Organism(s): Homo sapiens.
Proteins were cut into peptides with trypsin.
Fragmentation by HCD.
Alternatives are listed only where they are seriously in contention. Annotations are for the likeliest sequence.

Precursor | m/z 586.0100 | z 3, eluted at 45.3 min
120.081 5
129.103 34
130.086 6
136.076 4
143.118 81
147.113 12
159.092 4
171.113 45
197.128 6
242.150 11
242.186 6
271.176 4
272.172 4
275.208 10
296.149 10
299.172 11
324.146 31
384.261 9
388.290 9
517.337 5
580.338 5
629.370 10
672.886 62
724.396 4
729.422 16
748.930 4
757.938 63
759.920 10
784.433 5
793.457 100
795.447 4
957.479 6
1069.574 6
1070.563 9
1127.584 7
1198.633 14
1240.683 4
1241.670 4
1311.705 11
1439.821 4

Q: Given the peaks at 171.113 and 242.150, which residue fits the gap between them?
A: That is a gap of 71.037, so it matches alanine (A) (residue mass 71.037).

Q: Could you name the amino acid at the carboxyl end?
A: K = lysine.

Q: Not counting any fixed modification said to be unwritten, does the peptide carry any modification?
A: Negative.

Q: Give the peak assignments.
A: y1 at 147.113; y2 at 275.208; y3 at 388.290; y4 at 517.337; y10 2+ at 629.370; y11 2+ at 672.886; y12 2+ at 729.422; y13 2+ at 757.938; y14 2+ at 793.457; b2 at 171.113; b3 at 242.150; b4 at 299.172; y1-H2O at 129.103; y1-NH3 at 130.086; y13-H2O 2+ at 748.930; a2 at 143.118; a4 at 271.176; prec-NH3 3+ at 580.338; int(LK) at 242.186; Imm-W at 159.092

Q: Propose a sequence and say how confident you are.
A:
1) GLAGISGERIWVELKK (confident, 99%)

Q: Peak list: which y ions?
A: y1, y2, y3, y4, y10, y11, y12, y13 and y14.

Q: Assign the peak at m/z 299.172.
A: m/z 299.172 corresponds to b4, i.e. the first 4 residues (GLAG), charge 1+.

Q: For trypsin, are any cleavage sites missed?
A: 2, namely after R9 and K15.

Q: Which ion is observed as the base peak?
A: The ion observed at m/z 793.457 is y14 2+. It represents the last 14 residues (AGISGERIWVELKK), charge 2+.